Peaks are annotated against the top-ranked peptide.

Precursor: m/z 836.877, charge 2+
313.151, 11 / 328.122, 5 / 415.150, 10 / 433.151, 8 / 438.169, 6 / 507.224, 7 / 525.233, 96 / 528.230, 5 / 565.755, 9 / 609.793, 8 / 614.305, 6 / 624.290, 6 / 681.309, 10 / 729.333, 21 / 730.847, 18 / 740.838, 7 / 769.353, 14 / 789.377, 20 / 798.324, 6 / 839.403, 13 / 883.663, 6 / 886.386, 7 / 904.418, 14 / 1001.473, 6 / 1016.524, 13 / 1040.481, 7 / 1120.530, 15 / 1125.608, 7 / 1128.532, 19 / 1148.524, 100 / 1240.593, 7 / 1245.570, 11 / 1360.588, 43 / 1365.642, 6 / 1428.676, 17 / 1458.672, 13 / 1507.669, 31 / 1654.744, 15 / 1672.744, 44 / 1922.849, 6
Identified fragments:
  313.151 y2
  525.233 y4
  769.353 y6
  1040.481 y8
  1240.593 y10
  1428.676 y12
  433.151 b4
  789.377 b7
  904.418 b8
  1001.473 b9
  1148.524 b10
  1245.570 b11
  1360.588 b12
  1507.669 b13
  507.224 y4-H2O
  415.150 b4-H2O
  528.230 b5-H2O
  886.386 b8-H2O
  565.755 b10-H2O²⁺
  1120.530 a10
  1672.744 parent
Leading candidate: DETSLSRDPFPDFF
P(correct): 0.99
PTMs: none; Molecular formula: C76H105N17O26; Theoretical neutral mass: 1671.7417 Da; Explained intensity: 72%; Bonds covered: 10 of 13; Precursor neutral mass: 1671.739 Da; Cleavage: one end was not made by the enzyme

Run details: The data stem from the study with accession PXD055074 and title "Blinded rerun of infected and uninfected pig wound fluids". The biological source of the sample is Sus scrofa domesticus. Experimental condition: material: wound fluid from dressing; time: 24 hours post infection (day 1); extract: endogenous peptides (30 kDa filtrate). Peptides were generated by digestion with trypsin. Acquisition instrument: timsTOF HT.